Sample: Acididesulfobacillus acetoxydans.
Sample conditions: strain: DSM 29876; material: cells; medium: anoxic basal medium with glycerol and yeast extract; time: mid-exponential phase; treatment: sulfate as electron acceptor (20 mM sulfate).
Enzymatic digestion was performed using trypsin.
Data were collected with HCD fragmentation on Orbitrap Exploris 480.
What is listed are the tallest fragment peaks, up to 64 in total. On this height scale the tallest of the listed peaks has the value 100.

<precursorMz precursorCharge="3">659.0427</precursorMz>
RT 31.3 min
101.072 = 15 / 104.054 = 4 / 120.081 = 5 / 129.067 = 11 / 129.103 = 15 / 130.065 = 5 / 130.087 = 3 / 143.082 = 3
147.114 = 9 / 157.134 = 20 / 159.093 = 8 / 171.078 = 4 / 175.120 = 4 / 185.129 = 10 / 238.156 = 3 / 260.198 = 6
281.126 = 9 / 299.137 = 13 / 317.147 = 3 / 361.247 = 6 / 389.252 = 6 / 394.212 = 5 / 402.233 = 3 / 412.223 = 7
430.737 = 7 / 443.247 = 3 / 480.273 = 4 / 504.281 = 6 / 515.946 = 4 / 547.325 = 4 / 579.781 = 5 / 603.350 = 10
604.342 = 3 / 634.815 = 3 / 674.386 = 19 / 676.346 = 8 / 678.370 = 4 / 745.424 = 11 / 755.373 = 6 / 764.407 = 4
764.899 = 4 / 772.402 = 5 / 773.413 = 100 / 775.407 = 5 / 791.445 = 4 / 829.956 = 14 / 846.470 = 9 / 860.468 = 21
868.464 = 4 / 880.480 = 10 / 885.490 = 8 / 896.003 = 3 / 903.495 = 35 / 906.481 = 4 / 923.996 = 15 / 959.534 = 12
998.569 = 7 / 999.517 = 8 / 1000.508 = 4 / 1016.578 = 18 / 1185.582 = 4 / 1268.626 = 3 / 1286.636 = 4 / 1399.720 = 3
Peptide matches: {"AIGTKFNQVIGTAAVDLTR": "almost certain"}
Mods: none; Calculated mass: 1974.0898 Da; Mass error: +8.3 ppm; Matched intensity: 40%; Bonds covered: 11 of 18; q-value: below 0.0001; Organism: Acididesulfobacillus acetoxydans; Neutral mass: 1974.106 Da; Residues the ladder does not order: A1-I2, G3-Q8, L17-T18
Annotation: 101.07 = immonium Q, 120.08 = immonium F, 157.13 = a2, 175.12 = y1, 185.13 = b2, 389.25 = y3, 430.74 = b8^2+, 443.25 = y9-H2O^2+, 480.27 = b9^2+, 504.28 = y4, 603.35 = y5, 674.39 = y6, 678.37 = b14-NH3^2+, 745.42 = y7, 846.47 = y8, 860.47 = b8, 885.49 = y9-H2O, 896.00 = y17^2+, 903.50 = y9, 959.53 = b9, 998.57 = y10-H2O, 1016.58 = y10